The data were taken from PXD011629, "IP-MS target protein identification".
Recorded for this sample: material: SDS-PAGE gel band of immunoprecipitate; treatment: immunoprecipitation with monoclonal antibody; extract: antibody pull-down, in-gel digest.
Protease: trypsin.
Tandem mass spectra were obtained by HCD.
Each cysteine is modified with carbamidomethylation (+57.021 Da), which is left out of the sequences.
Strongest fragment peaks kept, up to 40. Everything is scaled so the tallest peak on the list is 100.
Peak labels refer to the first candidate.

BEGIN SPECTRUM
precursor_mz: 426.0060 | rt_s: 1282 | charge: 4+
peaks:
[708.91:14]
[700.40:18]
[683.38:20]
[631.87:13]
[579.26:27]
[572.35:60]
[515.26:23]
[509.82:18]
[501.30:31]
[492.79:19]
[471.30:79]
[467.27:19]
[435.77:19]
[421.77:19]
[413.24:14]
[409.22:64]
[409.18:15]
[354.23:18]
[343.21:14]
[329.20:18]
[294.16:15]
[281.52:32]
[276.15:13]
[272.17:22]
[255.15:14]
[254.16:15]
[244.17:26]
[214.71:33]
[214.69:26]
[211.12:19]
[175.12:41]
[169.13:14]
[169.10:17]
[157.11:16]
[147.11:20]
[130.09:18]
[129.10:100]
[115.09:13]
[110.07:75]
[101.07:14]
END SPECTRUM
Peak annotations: y1 at 147.11, y2 at 244.17, y4 at 471.30, y5 at 572.35, y6 at 700.40, y12++ at 708.91, b9++ at 501.30, y1-H2O at 129.10, y1-NH3 at 130.09, y6-NH3 at 683.38, y11-NH3++ at 631.87, b2-NH3 at 169.10, b8-NH3++ at 435.77, b9-NH3++ at 492.79, internal RP at 254.16, internal GVH at 294.16, internal TAR at 329.20, internal RPVN at 467.27, immonium Q at 101.07, immonium H at 110.07
Peptide matches: {"KGVHLRPVNQTARPK": "90%"}
Modifications: none | Chemical formula: C74H129N27O19 | Matched intensity: 57% | Protein: Shootin-1 (SHTN1, A0MZ66) | Protein positions: 419-433